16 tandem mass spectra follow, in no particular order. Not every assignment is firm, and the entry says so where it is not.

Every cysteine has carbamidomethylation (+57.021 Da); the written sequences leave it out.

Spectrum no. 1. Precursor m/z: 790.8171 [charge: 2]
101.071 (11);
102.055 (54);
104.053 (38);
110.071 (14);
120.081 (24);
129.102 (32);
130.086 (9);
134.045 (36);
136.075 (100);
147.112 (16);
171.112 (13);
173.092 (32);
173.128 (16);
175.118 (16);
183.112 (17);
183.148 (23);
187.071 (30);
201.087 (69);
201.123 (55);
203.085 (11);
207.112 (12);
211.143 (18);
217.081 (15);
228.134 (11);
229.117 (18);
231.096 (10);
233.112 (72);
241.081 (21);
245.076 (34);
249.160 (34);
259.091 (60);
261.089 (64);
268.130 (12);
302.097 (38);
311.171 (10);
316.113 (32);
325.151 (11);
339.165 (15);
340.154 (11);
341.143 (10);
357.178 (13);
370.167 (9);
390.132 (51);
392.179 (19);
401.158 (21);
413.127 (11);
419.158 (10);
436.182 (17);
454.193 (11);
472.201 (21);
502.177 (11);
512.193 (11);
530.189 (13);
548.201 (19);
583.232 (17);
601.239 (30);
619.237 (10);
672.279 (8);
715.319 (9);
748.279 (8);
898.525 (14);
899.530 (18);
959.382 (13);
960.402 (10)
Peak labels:
y1 +D: 134.045
y2 +V: 233.112
b2 +AE: 201.087
b3 +D: 316.113
b5 +EG: 502.177
b6 +V: 601.239
b7 +A: 672.279
b10 +ESA: 959.382
b6-H2O: 583.232
a2: 173.092
int. GVA: 228.134
int. DEG: 302.097
int. EGVA: 357.178
int. MEE: 390.132
int. ESAM: 419.158
immonium E: 102.055
immonium M: 104.053
Likeliest peptide: AEDEGVAESAMEEVD (confidence 0.99)
Chemical formula: C62H97N15O31S; Precursor mass error: +0.1 ppm

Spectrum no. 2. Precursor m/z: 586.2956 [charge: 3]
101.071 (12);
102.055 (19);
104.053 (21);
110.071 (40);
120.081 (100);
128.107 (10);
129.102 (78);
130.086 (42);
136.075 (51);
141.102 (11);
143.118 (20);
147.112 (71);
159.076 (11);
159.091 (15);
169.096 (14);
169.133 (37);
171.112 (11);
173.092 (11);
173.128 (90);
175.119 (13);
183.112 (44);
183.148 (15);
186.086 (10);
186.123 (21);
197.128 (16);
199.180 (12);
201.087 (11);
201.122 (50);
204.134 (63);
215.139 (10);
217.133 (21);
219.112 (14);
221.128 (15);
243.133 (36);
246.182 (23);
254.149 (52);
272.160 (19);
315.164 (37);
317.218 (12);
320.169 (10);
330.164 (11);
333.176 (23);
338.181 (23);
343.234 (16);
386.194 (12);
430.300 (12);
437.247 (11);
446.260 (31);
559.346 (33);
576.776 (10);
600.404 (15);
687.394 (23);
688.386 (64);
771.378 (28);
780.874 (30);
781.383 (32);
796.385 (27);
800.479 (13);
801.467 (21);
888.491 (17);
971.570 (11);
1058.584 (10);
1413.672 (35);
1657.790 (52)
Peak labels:
y1 +K: 147.112
y2 +V: 246.182
y12: 1413.672
y13²⁺ +F: 780.874
y14 +P: 1657.790
b2 +VP: 197.128
y1-H2O: 129.102
y1-NH3: 130.086
y10-H2O²⁺: 576.776
a2: 169.133
immonium E: 102.055
immonium M: 104.053
immonium F: 120.081
immonium Y: 136.075
Likeliest peptide: VPFSRPADYFAEMVK (confidence 0.90)
Chemical formula: C82H121N19O22S; Precursor mass error: -0.3 ppm

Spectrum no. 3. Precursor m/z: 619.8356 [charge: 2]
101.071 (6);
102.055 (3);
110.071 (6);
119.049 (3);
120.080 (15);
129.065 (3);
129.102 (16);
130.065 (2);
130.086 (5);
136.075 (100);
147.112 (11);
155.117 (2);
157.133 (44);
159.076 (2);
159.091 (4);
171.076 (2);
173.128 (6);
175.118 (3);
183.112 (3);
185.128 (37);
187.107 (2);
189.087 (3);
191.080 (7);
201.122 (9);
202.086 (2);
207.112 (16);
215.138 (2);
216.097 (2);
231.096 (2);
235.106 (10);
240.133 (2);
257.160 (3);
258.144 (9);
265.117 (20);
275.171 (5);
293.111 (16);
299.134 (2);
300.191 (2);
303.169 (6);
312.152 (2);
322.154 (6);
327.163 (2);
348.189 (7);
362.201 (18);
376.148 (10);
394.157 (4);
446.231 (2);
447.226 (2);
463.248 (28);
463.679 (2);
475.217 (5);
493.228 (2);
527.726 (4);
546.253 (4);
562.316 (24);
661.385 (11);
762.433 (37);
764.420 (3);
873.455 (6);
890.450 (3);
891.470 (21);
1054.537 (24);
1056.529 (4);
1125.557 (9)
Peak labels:
y1 +K: 147.112
y2 +Q: 275.171
y3 +S: 362.201
y4 +T: 463.248
y5 +V: 562.316
y6 +V: 661.385
y7 +T: 762.433
y8 +E: 891.470
y9 +Y: 1054.537
b2 +IA: 185.128
b3 +Y: 348.189
y1-H2O: 129.102
y1-NH3: 130.086
y2-H2O: 257.160
y2-NH3: 258.144
y8-H2O: 873.455
a2: 157.133
int. TS-H2O: 171.076
int. TV-CO: 173.128
int. TV-H2O: 183.112
int. TS: 189.087
int. TV: 201.122
int. AY-CO: 207.112
int. SQ: 216.097
int. ET: 231.096
int. AY: 235.106
int. YE-CO: 265.117
int. YE: 293.111
int. TVV: 300.191
int. YET-H2O: 376.148
int. YET: 394.157
int. YETV: 493.228
immonium Q: 101.071
immonium E: 102.055
immonium Y: 136.075
Likeliest peptide: IAYETVVTSQK (confidence 0.99)
Chemical formula: C55H91N13O19; Precursor mass error: +1.0 ppm

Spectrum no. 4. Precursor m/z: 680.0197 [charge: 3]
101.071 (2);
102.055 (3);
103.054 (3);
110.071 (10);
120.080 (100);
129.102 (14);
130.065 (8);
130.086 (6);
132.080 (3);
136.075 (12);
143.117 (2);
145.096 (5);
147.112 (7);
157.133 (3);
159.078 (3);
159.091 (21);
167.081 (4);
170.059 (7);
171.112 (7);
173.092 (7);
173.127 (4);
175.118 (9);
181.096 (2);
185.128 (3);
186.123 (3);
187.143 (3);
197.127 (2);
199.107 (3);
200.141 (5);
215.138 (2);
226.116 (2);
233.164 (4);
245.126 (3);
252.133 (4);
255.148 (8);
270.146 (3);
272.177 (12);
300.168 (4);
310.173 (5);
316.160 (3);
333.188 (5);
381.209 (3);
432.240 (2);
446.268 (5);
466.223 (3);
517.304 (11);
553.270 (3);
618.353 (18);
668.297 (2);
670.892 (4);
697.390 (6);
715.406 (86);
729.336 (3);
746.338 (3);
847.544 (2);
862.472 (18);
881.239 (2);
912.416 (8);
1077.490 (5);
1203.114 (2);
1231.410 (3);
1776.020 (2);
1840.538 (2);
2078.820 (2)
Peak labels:
y1 +R: 175.118
y3 +AS: 333.188
y4 +I: 446.268
y5 +A: 517.304
y6 +T: 618.353
y7 +P: 715.406
y8 +F: 862.472
b2 +LG: 171.112
b8: 746.338
b11 +PSF: 1077.490
y2-NH3: 245.126
y3-NH3: 316.160
y7-H2O: 697.390
b3-H2O: 300.168
b10-H2O: 912.416
a2: 143.117
int. TA-CO: 145.096
int. AI-CO: 157.133
int. TA: 173.092
int. PT-H2O: 181.096
int. AI: 185.128
int. PT: 199.107
immonium F: 120.080
Likeliest peptide: LGFAGNDAPSFVFPTAIASR (confidence 0.99)
Chemical formula: C94H140N24O27; Precursor mass error: +2.6 ppm

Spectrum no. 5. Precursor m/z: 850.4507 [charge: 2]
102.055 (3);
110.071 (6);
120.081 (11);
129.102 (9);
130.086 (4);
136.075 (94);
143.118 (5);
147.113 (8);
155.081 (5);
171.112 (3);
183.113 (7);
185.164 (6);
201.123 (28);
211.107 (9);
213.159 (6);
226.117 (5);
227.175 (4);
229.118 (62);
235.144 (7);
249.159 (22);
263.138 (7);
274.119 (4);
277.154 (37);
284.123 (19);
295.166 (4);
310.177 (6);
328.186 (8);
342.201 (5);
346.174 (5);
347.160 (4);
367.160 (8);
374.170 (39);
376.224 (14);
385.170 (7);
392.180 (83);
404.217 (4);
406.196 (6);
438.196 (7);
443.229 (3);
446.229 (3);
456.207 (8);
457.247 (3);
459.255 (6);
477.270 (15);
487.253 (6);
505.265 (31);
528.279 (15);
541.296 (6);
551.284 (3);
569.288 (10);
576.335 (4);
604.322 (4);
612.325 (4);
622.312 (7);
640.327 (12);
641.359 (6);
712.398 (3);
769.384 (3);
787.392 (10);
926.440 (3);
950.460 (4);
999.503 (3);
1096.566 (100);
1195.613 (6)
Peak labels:
y1 +K: 147.113
y2 +Y: 310.177
y3 +F: 457.247
y4 +A: 528.279
y5 +L: 641.359
y6 +A: 712.398
y9 +GET: 999.503
y10 +P: 1096.566
y11 +V: 1195.613
b2 +EV: 229.118
b3 +Y: 392.180
b4 +L: 505.265
b5 +V: 604.322
y1-H2O: 129.102
y1-NH3: 130.086
b2-H2O: 211.107
b3-H2O: 374.170
b4-H2O: 487.253
a1: 102.055
a2: 201.123
a4: 477.270
a5: 576.335
int. PG: 155.081
int. LV-CO: 185.164
int. LV: 213.159
int. VY-CO: 235.144
int. YL-CO: 249.159
int. VY: 263.138
int. YL: 277.154
int. PGE: 284.123
int. VYL: 376.224
int. PGET: 385.170
int. PGETA: 456.207
int. PGETAL: 569.288
immonium F: 120.081
immonium Y: 136.075
Likeliest peptide: EVYLVPGETALAFYK (confidence 0.99)
Chemical formula: C82H122N16O23; Precursor mass error: -0.0 ppm

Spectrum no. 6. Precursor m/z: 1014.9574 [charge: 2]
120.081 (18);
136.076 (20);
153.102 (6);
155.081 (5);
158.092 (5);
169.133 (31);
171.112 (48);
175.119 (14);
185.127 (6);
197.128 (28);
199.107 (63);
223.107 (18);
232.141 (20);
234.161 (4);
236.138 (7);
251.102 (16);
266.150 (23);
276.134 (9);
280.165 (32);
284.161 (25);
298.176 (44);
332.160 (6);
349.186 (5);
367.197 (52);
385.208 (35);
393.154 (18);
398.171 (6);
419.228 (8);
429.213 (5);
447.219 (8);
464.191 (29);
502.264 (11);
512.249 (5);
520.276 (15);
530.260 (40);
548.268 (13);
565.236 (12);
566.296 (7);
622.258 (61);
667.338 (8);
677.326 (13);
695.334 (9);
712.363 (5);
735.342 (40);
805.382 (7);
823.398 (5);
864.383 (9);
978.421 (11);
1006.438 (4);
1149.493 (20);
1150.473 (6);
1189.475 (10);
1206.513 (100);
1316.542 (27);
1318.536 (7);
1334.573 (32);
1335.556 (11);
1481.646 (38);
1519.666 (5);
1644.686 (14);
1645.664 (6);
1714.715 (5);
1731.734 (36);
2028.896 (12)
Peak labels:
y13: 1481.646
y14 +Y: 1644.686
y15 +S: 1731.734
b2 +TP: 199.107
b3 +V: 298.176
b4 +S: 385.208
b5 +Y: 548.268
y15-NH3: 1714.715
b3-H2O: 280.165
b4-H2O: 367.197
b5-H2O: 530.260
a2: 171.112
a5: 520.276
p-NH3²⁺: 1006.438
p: 2028.896
int. PVS-H2O: 266.150
int. PVS: 284.161
int. PVSY: 447.219
immonium Y: 136.076
Likeliest peptide: TPVSYLESDSDEDIPM(ox)SK (confidence 0.60)

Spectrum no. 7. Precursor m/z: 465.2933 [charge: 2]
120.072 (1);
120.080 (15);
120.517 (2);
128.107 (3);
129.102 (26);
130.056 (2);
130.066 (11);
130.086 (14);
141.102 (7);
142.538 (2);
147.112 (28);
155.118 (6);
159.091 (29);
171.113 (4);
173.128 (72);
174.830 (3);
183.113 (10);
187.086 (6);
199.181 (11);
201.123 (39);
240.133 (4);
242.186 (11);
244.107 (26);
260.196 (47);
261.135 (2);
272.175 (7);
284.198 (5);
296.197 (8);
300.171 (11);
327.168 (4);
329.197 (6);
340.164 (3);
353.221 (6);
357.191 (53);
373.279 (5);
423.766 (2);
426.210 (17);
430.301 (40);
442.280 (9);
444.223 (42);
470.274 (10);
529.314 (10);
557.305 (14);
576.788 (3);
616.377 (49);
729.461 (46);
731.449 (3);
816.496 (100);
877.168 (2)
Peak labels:
y1 +K: 147.112
y2 +L: 260.196
y3 +I: 373.279
y4 +G: 430.301
y5 +W: 616.377
y6 +L: 729.461
y7 +S: 816.496
b2 +IS: 201.123
b5 +LWG: 557.305
y1-H2O: 129.102
y1-NH3: 130.086
y2-H2O: 242.186
b2-H2O: 183.113
b3-H2O: 296.197
a2: 173.128
a5: 529.314
int. GI: 171.113
int. WG: 244.107
int. LW-CO: 272.175
int. GIL: 284.198
int. LW: 300.171
int. LWG: 357.191
int. SLWG: 444.223
int. LWGI: 470.274
immonium W: 159.091
Likeliest peptide: ISLWGILK (confidence 0.99)
Chemical formula: C46H76N10O10; Precursor mass error: -2.7 ppm

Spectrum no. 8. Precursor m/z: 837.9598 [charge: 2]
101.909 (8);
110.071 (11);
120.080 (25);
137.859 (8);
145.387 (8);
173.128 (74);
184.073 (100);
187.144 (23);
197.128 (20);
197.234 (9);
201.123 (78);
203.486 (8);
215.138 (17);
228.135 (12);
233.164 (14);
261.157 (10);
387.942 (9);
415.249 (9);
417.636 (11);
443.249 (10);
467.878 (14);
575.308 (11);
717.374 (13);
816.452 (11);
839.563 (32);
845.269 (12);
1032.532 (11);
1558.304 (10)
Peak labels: none
Likeliest peptide: no confident match

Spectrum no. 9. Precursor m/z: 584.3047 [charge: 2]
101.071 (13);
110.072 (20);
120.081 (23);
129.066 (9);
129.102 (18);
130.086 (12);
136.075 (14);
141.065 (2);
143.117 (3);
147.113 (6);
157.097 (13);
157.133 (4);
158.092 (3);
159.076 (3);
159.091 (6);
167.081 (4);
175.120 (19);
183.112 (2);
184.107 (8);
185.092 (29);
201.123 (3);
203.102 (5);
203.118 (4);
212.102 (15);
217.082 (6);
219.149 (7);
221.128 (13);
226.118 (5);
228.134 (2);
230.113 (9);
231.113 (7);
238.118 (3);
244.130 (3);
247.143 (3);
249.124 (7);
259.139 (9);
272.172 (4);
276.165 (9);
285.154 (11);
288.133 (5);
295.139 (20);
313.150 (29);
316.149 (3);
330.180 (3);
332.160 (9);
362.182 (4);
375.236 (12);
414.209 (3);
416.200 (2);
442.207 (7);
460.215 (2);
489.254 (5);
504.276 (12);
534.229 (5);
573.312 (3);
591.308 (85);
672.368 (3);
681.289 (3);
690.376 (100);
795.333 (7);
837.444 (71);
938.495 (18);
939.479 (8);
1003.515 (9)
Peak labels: none
Likeliest peptide: unassigned

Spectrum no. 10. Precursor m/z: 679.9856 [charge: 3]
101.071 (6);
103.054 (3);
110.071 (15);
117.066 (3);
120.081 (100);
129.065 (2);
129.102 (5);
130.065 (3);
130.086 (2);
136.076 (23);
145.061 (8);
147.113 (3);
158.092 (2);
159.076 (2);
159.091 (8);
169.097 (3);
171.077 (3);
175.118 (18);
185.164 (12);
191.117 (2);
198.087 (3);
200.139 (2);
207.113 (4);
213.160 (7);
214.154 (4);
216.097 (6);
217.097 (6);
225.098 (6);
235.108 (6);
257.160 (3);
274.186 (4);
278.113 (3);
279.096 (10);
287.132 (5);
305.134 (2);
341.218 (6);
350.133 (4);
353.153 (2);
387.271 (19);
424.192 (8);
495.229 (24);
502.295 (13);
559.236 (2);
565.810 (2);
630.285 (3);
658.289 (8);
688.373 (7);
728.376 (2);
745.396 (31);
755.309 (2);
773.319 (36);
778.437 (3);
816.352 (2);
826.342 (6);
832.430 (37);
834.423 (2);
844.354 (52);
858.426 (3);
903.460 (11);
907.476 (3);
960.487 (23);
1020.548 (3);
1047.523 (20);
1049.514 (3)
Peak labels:
y1 +R: 175.118
y2 +V: 274.186
y3 +L: 387.271
y4 +D: 502.295
y9: 1047.523
b2 +AS: 159.076
b16²⁺: 826.342
y1-NH3: 158.092
y2-NH3: 257.160
Likeliest peptide: ASTM(ox)NAVNEGNGM(ox)RADLVR (confidence 0.60)

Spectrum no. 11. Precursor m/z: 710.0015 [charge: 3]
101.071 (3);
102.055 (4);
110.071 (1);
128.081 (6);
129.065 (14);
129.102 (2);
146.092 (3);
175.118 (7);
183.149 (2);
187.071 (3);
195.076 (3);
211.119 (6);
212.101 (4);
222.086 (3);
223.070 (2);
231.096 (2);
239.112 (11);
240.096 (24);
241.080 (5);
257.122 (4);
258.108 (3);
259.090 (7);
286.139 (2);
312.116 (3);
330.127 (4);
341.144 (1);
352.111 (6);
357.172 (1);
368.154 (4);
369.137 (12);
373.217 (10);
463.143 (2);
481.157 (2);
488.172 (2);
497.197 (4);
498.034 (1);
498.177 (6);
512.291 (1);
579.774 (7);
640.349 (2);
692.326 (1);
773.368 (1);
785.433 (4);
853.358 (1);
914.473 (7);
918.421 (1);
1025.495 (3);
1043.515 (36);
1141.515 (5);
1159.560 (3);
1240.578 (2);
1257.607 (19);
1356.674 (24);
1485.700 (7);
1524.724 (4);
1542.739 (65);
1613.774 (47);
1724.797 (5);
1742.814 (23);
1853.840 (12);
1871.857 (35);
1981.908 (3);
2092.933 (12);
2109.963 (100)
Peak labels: none
Likeliest peptide: no peptide assigned

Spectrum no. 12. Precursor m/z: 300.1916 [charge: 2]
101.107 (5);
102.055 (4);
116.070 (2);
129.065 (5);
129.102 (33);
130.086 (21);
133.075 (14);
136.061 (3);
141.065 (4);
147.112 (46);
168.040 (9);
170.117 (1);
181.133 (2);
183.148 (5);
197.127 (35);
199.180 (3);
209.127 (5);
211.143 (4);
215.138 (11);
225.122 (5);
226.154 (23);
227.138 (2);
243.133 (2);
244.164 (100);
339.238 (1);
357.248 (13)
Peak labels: none
Likeliest peptide: none found

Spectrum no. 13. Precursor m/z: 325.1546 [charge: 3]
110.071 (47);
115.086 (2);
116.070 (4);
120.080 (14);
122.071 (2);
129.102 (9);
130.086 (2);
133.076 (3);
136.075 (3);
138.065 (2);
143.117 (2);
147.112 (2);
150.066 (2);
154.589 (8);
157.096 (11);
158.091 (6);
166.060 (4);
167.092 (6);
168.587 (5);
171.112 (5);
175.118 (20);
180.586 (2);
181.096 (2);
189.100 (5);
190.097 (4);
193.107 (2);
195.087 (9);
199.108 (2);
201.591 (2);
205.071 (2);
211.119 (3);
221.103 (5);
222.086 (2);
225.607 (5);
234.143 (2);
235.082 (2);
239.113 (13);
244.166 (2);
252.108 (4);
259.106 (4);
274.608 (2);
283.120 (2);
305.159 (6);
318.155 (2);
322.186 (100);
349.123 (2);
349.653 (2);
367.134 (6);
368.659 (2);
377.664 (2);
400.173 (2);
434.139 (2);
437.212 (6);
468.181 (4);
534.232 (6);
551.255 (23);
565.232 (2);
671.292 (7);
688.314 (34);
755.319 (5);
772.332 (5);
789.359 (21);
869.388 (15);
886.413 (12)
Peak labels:
y1 +R: 175.118
y2 +F: 322.186
y3 +D: 437.212
y4 +N: 551.255
y5 +H: 688.314
y6 +T: 789.359
y7 +P: 886.413
b7²⁺: 400.173
y1-NH3: 158.091
y2-NH3: 305.159
y4-NH3: 534.232
y5-NH3: 671.292
y6-NH3: 772.332
y7-NH3: 869.388
a2: 157.096
int. PT-CO: 171.112
int. PT-H2O: 181.096
int. PT: 199.108
int. TH-CO: 211.119
int. TH-H2O: 221.103
int. TH: 239.113
int. HN: 252.108
int. HND: 367.134
int. THND: 468.181
int. PTHND: 565.232
immonium H: 110.071
immonium F: 120.080
Likeliest peptide: SPTHNDFR (confidence 0.99)
Chemical formula: C41H60N14O14; Precursor mass error: +0.6 ppm

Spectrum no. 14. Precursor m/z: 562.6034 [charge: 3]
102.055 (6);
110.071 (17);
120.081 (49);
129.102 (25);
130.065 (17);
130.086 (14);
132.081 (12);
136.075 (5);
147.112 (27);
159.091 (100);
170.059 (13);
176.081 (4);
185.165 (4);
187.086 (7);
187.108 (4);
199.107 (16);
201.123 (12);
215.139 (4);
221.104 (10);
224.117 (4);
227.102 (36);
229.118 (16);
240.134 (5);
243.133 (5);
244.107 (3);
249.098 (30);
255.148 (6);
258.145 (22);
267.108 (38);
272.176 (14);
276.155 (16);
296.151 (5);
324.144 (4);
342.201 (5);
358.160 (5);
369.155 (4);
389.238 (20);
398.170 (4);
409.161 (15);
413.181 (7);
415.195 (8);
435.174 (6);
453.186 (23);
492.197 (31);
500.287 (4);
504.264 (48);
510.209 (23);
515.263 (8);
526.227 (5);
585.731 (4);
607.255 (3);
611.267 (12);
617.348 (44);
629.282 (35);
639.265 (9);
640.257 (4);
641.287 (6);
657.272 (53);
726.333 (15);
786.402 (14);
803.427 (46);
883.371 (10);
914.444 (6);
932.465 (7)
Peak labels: none
Likeliest peptide: no peptide assigned

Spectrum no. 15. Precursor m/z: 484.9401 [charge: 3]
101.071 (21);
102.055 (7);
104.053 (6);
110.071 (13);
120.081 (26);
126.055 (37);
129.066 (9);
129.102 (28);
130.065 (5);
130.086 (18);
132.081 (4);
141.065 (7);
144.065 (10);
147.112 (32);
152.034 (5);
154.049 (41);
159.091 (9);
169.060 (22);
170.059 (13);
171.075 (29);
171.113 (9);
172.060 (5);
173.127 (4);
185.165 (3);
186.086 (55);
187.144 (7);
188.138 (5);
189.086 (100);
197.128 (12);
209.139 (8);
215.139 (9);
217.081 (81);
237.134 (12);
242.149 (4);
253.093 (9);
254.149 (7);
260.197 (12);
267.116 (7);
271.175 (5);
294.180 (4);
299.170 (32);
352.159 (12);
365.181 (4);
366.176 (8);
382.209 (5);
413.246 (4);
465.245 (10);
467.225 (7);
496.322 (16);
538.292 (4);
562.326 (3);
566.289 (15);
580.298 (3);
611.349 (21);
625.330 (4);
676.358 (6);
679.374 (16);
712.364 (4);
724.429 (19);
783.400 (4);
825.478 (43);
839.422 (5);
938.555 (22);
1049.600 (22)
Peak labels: none
Likeliest peptide: no peptide assigned

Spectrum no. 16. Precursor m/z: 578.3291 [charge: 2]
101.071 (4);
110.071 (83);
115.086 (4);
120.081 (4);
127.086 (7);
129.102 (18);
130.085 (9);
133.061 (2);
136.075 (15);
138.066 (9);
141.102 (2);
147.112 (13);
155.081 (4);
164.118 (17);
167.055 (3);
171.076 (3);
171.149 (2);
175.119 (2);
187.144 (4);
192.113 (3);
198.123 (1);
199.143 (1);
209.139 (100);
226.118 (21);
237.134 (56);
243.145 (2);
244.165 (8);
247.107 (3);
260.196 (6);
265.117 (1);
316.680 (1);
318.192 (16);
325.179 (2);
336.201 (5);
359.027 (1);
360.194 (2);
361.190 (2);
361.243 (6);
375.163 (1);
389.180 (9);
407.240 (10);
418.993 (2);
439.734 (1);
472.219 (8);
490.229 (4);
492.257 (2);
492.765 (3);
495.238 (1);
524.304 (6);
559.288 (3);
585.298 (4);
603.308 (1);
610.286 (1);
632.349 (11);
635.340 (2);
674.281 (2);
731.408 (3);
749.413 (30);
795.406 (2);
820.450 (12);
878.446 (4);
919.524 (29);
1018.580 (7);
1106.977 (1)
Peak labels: none
Likeliest peptide: not identified

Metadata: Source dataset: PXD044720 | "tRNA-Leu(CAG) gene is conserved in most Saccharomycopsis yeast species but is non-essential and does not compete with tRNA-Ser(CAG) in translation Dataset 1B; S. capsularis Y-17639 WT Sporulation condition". The origin of the sample is Saccharomycopsis capsularis. The study asks whether the conserved tRNA-Leu(CAG) gene in Saccharomycopsis yeasts contributes to translation of CUG codons as leucine, particularly in sporulation genes. This dataset holds proteomic peak lists from wild-type S. capsularis grown under sporulation conditions, used to detect the amino acid at CUG codon sites. The proteins had been digested by trypsin. MS used: Q Exactive. Fragment peaks have been charge-reduced to 1+ wherever their charge could be determined.